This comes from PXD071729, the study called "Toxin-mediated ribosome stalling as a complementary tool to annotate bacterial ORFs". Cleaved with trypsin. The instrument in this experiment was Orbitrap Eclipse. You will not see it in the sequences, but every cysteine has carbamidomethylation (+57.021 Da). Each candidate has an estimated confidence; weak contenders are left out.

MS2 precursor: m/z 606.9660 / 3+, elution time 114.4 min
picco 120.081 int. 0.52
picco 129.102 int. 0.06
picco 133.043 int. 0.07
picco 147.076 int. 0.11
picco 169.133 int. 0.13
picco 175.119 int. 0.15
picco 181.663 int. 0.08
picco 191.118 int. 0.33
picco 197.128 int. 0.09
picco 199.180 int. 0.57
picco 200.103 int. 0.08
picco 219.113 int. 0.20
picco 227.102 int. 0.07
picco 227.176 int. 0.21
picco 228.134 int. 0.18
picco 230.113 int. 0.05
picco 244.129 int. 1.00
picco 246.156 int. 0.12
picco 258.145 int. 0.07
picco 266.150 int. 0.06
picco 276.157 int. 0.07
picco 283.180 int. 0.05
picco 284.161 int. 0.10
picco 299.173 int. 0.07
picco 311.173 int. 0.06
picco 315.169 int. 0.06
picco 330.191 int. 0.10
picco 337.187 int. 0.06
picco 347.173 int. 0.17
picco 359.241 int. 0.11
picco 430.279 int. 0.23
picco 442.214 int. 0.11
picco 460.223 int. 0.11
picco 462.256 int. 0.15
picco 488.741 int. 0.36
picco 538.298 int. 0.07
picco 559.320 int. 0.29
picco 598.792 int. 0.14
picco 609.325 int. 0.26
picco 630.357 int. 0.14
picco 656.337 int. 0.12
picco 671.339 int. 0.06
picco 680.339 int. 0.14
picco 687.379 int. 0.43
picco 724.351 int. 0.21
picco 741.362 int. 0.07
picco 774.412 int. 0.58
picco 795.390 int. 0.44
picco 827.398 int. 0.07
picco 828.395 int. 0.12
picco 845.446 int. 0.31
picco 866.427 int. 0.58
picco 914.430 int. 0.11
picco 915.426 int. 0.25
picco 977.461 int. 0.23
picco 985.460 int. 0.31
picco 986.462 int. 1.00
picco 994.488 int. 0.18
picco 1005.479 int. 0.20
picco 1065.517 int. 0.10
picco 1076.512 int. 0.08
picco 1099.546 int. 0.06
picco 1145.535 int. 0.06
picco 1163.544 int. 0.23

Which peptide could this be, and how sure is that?
AGVMTPVSACASGAEAIAR
Estimated confidence: confident
Other possibilities: -

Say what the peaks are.
175.119 (y(1)), 246.156 (y(2)), 359.241 (y(3)), 430.279 (y(4)), 559.320 (y(5)), 630.357 (y(6)), 687.379 (y(7)), 774.412 (y(8)), 845.446 (y(9)), 1005.479 (y(10)), 1076.512 (y(11)), 1163.544 (y(12)), 680.339 (y(14)²⁺), 228.134 (b(3)), 460.223 (b(5)), 656.337 (b(7)), 1145.535 (y(12)-H2O), 671.339 (y(14)-H2O²⁺), 442.214 (b(5)-H2O), 258.145 (internal-VSA), 266.150 (internal-PVS-H2O), 284.161 (internal-PVS), 133.043 (immonium C(cam))
Probably mixed in: FAQAADFSVEK, charge 2, m/z 606.80; its peaks: 219.113 (b(2)), 276.157 (y(2)), 347.173 (b(3)), 462.256 (y(4)), 609.325 (y(5)), 724.351 (y(6)), 795.390 (y(7)), 866.427 (y(8)), 994.488 (y(9)), 1065.517 (y(10))